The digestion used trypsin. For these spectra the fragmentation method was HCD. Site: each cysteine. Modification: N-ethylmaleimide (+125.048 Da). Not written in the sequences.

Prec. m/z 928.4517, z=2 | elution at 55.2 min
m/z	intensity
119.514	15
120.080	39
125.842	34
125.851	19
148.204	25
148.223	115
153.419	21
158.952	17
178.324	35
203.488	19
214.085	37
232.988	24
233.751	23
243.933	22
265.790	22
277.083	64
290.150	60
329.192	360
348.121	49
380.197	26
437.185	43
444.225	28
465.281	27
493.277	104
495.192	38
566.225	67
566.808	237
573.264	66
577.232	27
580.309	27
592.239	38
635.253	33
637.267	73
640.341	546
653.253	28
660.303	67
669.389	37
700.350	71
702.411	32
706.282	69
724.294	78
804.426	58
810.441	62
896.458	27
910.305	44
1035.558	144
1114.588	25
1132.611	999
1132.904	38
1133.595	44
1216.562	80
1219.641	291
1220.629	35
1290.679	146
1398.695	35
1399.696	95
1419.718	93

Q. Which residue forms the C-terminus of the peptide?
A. Arginine, R.

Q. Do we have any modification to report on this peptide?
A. Yes; oxidation on M4.

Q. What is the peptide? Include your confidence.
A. AAFM(ox)EASPPQGIPVDGPR
ID confidence: firm, 99%
Also possible: n/a

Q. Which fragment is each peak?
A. 329.192: y(3); 444.225: y(4); 640.341: y(6); 810.441: y(8); 1035.558: y(10); 1132.611: y(11); 566.808: y(11)^2+; 1219.641: y(12); 1290.679: y(13); 1419.718: y(14); 290.150: b(3); 437.185: b(4); 566.225: b(5); 637.267: b(6); 724.294: b(7); 1216.562: b(12); 1114.588: y(11)-H2O; 573.264: b(6)-CH4SO; 706.282: b(7)-H2O; 896.458: parent-CH4SO^2+; 277.083: internal-M(ox)E; 348.121: internal-M(ox)EA; 493.277: internal-PPQGI; 495.192: internal-AFM(ox)E; 120.080: imm(F)

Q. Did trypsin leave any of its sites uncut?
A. No site was missed.

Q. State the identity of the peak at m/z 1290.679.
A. m/z 1290.679 is labelled y(13), which refers to the last 13 residues (ASPPQGIPVDGPR), charge 1+.

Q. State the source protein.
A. BY PROTMAP: gi|647396625|emb|CDR39064.1| RHTO0S04e00474g1_1 [Rhodosporidium toruloides] (FGENESH: predicted gene_9.336, A0A0K3CHD3, Rhodotorula toruloides), residues 329 to 346.